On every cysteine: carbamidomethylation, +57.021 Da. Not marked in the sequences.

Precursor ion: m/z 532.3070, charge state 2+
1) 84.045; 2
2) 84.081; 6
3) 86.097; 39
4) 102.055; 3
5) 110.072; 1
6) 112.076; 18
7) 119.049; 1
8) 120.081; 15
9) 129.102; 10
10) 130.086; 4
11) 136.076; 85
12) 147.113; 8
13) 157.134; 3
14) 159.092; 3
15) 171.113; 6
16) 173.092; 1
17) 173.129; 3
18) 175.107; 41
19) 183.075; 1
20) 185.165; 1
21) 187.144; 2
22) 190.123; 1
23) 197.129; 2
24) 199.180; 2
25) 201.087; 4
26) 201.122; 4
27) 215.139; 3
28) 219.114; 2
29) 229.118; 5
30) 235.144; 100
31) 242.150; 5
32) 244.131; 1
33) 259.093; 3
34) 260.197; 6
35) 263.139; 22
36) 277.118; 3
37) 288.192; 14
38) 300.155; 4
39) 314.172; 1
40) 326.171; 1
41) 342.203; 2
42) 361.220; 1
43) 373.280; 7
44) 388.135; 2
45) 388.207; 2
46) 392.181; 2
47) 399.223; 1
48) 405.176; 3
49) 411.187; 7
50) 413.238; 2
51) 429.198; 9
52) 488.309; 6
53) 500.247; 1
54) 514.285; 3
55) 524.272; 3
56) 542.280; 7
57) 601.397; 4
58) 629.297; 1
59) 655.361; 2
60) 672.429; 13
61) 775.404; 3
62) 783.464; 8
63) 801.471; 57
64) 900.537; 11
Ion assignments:
235.144	a2+
136.076	Imm-Y
801.471	y7+
86.097	Imm-L/I
263.139	b2+
672.429	y6+
900.537	y8+
129.102	y1-H2O+
429.198	internal EALD
147.113	y1+
783.464	y7-H2O+
373.280	y3+
84.081	Imm-K-NH3
260.197	y2+
488.309	y4+
229.118	internal VE
201.122	internal VE-CO
300.155	internal VEA
601.397	y5+
130.086	y1-NH3+
201.087	internal EA
102.055	Imm-E
413.238	internal VEAL
392.181	b3+
342.203	internal LDL
84.045	Imm-E-H2O
183.075	internal EA-H2O
314.172	internal EAL
173.092	internal EA-CO
ID: YVEALDLLK
Match probability: 99%
Calculated mass: 1062.5961 Da
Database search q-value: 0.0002
Observed mass: 1062.599 Da
Order taken from the database: none

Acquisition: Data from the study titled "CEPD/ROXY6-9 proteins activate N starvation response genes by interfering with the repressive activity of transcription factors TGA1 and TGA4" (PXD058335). Biological source: Arabidopsis thaliana. The sample: strain: Col-0; material: root; treatment: biotin 150 µM, 1 h; extract: streptavidin pull-down of biotinylated proteins. Protease used: trypsin. The instrument in this experiment was Q Exactive HF. Charge deconvolution was applied to those fragments whose charge was readable.